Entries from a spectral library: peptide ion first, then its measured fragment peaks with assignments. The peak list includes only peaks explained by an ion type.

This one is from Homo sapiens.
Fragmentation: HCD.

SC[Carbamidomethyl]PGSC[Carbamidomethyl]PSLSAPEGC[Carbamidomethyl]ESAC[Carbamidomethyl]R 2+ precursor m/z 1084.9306
155.082[3] internal-PG
175.119[4] y1
224.103[3] internal-PGS-H2O
242.114[7] internal-PGS
248.071[13] b2
374.150[6] a4
384.135[15] b4-H2O
402.145[24] b4
406.188[3] y3
489.177[3] b5
493.220[7] y4
622.261[4] y5
631.198[11] b6-H2O
649.207[8] b6
760.826[4] y14^2
839.313[12] y7
840.840[4] y15^2
841.347[6] y15^2 M+1
946.372[3] b9
952.393[7] y18-H2O^2
952.895[10] y18-H2O^2 M+1
961.398[100] y18^2
1065.412[55] y9
1136.449[17] y10
1223.483[26] y11
1336.568[5] y12
1520.652[33] y14
1680.671[4] y15
Confidence: secure

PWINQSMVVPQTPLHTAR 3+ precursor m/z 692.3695
175.120[5] y1
226.120[18] internal-PQ
256.146[10] a2
284.141[22] b2
327.168[13] internal-PQT
347.705[8] y6^2
389.224[5] y7-H2O^2
397.226[6] b3
398.230[7] y7^2
484.264[7] y4
501.780[8] y9-H2O^2
510.786[39] y9^2
639.329[8] b5
694.403[46] y6
708.351[7] b6-H2O
726.364[9] b6
795.453[25] y7
839.389[5] b7-H2O
840.377[6] b7-NH3
857.402[18] b7
923.509[10] y8
939.442[7] b8-NH3
956.471[19] b8
1002.553[6] y9-H2O
1003.539[6] y9-NH3
1020.563[100] y9
1119.632[9] y10
Confidence: secure

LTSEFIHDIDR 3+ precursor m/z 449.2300
102.056[15] immonium E
110.072[60] immonium H
120.081[59] immonium F
161.092[13] internal-TS-CO
171.077[25] internal-TS-H2O
175.119[72] y1
187.144[32] a2
189.087[36] internal-TS
199.072[7] internal-SE-H2O
215.139[9] b2
217.082[49] internal-SE
251.150[8] internal-IH
253.093[24] internal-HD
273.120[9] y2-NH3
290.145[9] y2
300.119[22] internal-TSE-H2O
318.129[13] internal-TSE
328.162[50] y5^2
364.151[17] internal-SEF
366.178[12] internal-IHD
384.704[9] y6^2
403.230[49] y3
481.203[9] internal-HDID
518.258[59] y4
638.292[8] y5-NH3
655.316[100] y5
768.401[40] y6
915.469[28] y7
1044.515[8] y8
Confidence: secure

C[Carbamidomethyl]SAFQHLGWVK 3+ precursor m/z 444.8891
110.071[47] immonium H
120.081[100] immonium F
129.102[67] y1-H2O
130.086[58] y1-NH3
133.043[70] a1
147.113[96] y1
159.092[41] immonium W
220.075[44] a2
244.108[25] internal-GW
246.181[41] y2
248.070[17] b2
251.150[15] internal-HL
276.135[17] internal-FQ
301.097[22] b3-H2O
319.107[28] b3
357.193[18] internal-LGW
370.216[24] y6^2
413.192[15] internal-FQH
425.731[19] y7-NH3^2
489.282[64] y4
507.780[23] y8^2
602.366[45] y5
739.425[56] y6
850.456[19] y7-NH3
Confidence: secure

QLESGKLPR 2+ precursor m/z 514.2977
175.118[8] y1
214.154[15] a2
215.138[8] internal-LE-CO
224.138[6] b2-H2O
225.123[4] b2-NH3
242.149[3] b2
243.132[2] internal-LE
272.171[16] y2
329.203[11] y6^2
353.185[2] b3-H2O
354.165[2] b3-NH3
371.193[3] b3
384.720[8] y7-H2O^2
385.254[9] y3
393.726[2] y7^2
450.266[2] y8^2
505.293[60] prec-H2O^2
505.787[100] prec-NH3^2
570.374[15] y5
657.401[28] y6
739.392[3] b7-NH3
786.446[31] y7
899.528[3] y8
Confidence: secure